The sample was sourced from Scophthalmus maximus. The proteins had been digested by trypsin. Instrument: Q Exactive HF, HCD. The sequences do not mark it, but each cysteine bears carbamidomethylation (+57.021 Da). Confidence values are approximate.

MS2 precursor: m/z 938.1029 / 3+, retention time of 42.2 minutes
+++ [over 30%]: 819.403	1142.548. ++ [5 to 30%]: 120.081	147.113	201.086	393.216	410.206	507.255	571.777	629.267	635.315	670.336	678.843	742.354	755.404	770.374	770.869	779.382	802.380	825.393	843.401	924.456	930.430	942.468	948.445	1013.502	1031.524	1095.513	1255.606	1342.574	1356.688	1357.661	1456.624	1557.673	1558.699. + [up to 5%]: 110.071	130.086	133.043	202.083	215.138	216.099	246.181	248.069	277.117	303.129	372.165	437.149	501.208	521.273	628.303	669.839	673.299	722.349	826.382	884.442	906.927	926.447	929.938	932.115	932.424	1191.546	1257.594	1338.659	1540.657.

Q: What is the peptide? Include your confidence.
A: AYHEQLTVAEITNSCFEPSNQM[Oxidation]VK (confidence 99%)

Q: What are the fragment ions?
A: 110.071 is imm(H), 120.081 is imm(F), 130.086 is y(1)-NH3, 133.043 is imm(C(cam)), 147.113 is y(1), 201.086 is int. AE, 202.083 is int. NS, 215.138 is int. LT, 216.099 is int. TN, 246.181 is y(2), 248.069 is int. SC, 277.117 is int. FE, 303.129 is int. TNS, 372.165 is b(3), 393.216 is y(3), 410.206 is y(7)(2+), 437.149 is int. CFE, 501.208 is b(4), 507.255 is b(9)(2+), 521.273 is y(4), 571.777 is b(10)(2+), 629.267 is b(5), 635.315 is y(5), 669.839 is b(12)-H2O(2+), 670.336 is b(12)-NH3(2+), 673.299 is int. PSNQM[Oxidation]V, 678.843 is b(12)(2+), 722.349 is y(6), 742.354 is b(6), 755.404 is y(7)-CH4SO, 770.374 is b(14)-H2O(2+), 770.869 is b(14)-NH3(2+), 779.382 is b(14)(2+), 802.380 is y(7)-NH3, 819.403 is y(7), 825.393 is b(7)-H2O, 826.382 is b(7)-NH3, 843.401 is b(7), 884.442 is y(8)-CH4SO, 924.456 is b(8)-H2O, 930.430 is y(8)-H2O, 932.424 is parent-NH3(3+), 942.468 is b(8), 948.445 is y(8), 1013.502 is b(9), 1095.513 is y(9), 1142.548 is b(10), 1191.546 is y(10)-CH4SO, 1338.659 is b(12)-H2O, 1342.574 is y(11), 1356.688 is b(12), 1456.624 is y(12), 1540.657 is y(13)-NH3, 1557.673 is y(13)